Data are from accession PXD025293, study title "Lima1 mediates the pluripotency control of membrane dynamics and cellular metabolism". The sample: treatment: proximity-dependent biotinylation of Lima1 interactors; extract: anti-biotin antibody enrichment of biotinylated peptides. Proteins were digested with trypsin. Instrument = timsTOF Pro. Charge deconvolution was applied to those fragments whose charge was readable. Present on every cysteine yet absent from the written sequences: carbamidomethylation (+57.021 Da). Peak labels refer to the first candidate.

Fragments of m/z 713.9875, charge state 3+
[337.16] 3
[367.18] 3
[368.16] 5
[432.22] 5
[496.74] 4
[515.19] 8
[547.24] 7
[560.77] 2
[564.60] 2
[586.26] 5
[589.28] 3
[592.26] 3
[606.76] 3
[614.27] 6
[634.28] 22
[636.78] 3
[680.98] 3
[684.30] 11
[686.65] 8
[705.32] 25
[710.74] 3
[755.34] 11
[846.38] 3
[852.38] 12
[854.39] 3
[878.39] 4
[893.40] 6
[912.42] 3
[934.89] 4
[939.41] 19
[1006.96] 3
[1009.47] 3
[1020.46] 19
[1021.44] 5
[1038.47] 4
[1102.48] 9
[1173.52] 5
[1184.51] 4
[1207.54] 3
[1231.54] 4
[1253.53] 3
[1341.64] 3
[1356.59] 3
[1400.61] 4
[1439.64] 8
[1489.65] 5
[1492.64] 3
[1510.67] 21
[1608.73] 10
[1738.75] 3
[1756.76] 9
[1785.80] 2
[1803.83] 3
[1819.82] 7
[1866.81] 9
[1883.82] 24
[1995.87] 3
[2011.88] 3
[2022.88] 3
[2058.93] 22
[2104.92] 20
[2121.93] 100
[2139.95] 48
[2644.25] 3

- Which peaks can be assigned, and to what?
  y4 at 432.22, y5 at 547.24, y6 at 634.28, y7 at 705.32, y8 at 852.38, y9 at 939.41, y10 at 1102.48, y12 2+ at 684.30, y14 2+ at 755.34, y15 at 1608.73, y16 2+ at 878.39, y17 at 1883.82, y18 at 2011.88, b9 at 1038.47, y11-H2O 2+ at 606.76, y14-NH3 at 1492.64, y16-NH3 at 1738.75, y17-CH4SO at 1819.82, y17-NH3 at 1866.81, b3-NH3 at 368.16, b4-NH3 at 515.19, b8-NH3 at 893.40, b9-H2O at 1020.46, b9-NH3 at 1021.44, b10-NH3 at 1184.51, b10-H2O 2+ at 592.26, b13-NH3 at 1489.65, parent at 2139.95, internal AHQ at 337.16

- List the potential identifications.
  QQQM(+15.99)VAAHQYSFASDGEAR
Est. probability: 99%
Competing matches: none

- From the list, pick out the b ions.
  b9.

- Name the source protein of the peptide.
  Tensin-3 (Tns3, Q5SSZ5), residues 592 to 610.